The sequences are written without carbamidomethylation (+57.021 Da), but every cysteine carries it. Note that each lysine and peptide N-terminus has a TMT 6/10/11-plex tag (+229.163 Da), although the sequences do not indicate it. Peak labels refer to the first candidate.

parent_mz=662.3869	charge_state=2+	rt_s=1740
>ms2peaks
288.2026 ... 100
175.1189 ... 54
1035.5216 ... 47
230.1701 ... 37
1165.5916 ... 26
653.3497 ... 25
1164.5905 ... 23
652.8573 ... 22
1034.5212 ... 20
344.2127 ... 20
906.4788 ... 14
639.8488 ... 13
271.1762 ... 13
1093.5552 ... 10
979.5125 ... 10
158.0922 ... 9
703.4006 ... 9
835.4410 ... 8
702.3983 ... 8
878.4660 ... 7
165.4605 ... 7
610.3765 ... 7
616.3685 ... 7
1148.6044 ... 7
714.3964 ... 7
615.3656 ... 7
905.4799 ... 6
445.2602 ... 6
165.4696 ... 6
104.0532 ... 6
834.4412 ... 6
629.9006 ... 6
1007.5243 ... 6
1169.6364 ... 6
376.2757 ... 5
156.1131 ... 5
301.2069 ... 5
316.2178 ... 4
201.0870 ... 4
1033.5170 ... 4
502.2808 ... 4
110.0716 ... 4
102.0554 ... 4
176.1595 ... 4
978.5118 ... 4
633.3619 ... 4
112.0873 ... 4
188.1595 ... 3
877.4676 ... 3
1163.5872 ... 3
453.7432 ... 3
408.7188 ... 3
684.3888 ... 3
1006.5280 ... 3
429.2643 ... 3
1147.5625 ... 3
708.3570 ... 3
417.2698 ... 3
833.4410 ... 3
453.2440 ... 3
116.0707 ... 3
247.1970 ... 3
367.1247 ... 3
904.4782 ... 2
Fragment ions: none made
Proposed sequence: unassigned

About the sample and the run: The origin of the sample is Oceanidesulfovibrio marinus. Sample conditions: run type: fraction series; strain: CS1; material: cells. Proteins were subjected to digestion with trypsin. Spectra were acquired by HCD fragmentation; the instrument was Q Exactive Plus.